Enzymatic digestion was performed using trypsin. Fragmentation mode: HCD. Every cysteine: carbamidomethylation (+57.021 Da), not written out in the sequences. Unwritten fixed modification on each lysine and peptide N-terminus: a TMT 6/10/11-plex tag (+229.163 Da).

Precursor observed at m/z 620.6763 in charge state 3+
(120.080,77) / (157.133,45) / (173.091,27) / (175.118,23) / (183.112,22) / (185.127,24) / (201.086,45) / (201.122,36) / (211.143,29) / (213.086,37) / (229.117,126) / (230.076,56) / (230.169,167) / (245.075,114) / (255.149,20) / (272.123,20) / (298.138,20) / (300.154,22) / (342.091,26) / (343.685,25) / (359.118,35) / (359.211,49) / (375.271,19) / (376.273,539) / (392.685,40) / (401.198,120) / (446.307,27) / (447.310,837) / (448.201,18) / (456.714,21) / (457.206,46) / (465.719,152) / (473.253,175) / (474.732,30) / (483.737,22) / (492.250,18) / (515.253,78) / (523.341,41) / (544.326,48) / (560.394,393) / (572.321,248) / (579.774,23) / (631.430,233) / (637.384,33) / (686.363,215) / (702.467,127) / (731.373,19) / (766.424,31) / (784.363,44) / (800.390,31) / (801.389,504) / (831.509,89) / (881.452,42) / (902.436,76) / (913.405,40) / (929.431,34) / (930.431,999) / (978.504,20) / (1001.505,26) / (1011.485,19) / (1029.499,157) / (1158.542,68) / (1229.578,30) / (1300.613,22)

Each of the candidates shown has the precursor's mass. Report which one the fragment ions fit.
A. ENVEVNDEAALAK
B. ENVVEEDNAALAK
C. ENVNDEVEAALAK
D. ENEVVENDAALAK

Candidate C. Match counts for b and y ions: 13 for A, 11 for B, 16 for C and 10 for D.

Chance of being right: 99%
Explained peaks:
376.273 y1
447.310 y2
560.394 y3
631.430 y4
702.467 y5
831.509 y6
359.211 b1
473.253 b2
572.321 b3
686.363 b4
801.389 b5
930.431 b6
1029.499 b7
1158.542 b8
1229.578 b9
1300.613 b10
784.363 b5-NH3
913.405 b6-NH3
1011.485 b7-H2O
544.326 a3
902.436 a6
1001.505 a7
157.133 int. AL-CO
173.091 int. EA-CO
185.127 int. AL
201.086 int. EA
201.122 int. EV-CO
229.117 int. EV
230.076 int. ND
245.075 int. DE
272.123 int. EAA
300.154 int. VEA
359.118 int. NDE
230.169 intact tag